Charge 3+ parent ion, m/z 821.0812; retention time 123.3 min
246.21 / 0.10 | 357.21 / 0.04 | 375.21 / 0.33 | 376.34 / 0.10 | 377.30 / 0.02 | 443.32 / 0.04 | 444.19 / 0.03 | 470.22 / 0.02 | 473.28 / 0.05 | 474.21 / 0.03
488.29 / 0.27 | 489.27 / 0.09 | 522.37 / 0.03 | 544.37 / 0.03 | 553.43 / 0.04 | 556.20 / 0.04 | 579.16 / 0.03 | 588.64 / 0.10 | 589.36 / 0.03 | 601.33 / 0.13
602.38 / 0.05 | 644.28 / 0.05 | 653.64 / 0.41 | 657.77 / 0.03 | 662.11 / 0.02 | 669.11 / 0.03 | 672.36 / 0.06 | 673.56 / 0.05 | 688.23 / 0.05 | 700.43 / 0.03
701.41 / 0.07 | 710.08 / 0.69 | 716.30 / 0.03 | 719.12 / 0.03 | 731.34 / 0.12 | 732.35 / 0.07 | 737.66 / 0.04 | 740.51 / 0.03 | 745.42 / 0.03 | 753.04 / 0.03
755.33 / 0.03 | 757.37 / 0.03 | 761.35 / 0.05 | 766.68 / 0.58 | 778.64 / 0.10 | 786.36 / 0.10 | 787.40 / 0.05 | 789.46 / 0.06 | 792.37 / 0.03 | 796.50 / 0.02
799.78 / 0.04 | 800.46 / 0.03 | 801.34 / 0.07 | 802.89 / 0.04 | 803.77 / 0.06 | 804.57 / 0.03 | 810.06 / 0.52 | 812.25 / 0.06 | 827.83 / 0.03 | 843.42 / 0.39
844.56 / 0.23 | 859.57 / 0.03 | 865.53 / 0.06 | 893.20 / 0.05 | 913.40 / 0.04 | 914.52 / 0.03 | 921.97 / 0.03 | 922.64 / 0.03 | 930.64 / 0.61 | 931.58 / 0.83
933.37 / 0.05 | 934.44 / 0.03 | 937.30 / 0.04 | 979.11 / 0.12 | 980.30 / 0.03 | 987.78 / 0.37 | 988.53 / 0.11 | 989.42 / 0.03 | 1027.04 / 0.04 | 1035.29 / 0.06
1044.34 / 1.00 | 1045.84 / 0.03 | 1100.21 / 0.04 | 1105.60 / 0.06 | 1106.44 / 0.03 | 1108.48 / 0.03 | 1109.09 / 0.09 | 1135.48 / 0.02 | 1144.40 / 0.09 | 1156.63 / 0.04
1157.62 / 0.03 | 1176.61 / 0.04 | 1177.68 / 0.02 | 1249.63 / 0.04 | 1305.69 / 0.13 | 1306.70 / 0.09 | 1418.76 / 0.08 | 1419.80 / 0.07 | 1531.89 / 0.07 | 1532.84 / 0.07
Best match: (tmt)-VDGTESN(deam)GDAELLSGNALIEAR - 90%
Calculated mass: 2460.2183 Da
Error: +1.4 ppm
Explained intensity: 66%
Protein: Ankyrin repeat protein (PAPYR_10338, A0ABQ8U654)
Precursor neutral mass: 2460.222 Da
Peak identities: 246.21: y2 | 357.21: y3-H2O | 375.21: y3 | 376.34: y3 isotope | 473.28: a3 | 488.29: y4 | 489.27: y4 isotope | 601.33: y5 | 653.64: b11^2 | 672.36: y6 | 710.08: b12^2 | 731.34: b5 | 732.35: b5 isotope | 766.68: b13^2 | 786.36: y7 | 787.40: y7 isotope | 810.06: b14^2 | 843.42: y8 | 844.56: y8 isotope | 930.64: y18^2 or y9 | 933.37: b7 | 934.44: b7 isotope | 987.78: b18^2 | 1044.34: b19^2 | 1105.60: b9 | 1106.44: b9 isotope | 1144.40: b21^2 | 1156.63: y11 | 1157.62: y11 isotope | 1176.61: b10 | 1177.68: b10 isotope | 1305.69: b11 | 1306.70: b11 isotope | 1418.76: b12 | 1419.80: b12 isotope

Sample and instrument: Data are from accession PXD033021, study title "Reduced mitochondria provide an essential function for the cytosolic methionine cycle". Sample: Paratrimastix pyriformis. Experimental condition: material: cells; tmt channels: differential centrifugation subcellular fractions (LOPIT). Protease for the digest: trypsin. MS2 spectra: CID, acquired on Orbitrap Fusion. Low-resolution MS/MS; allow 0.5 m/z on fragment masses.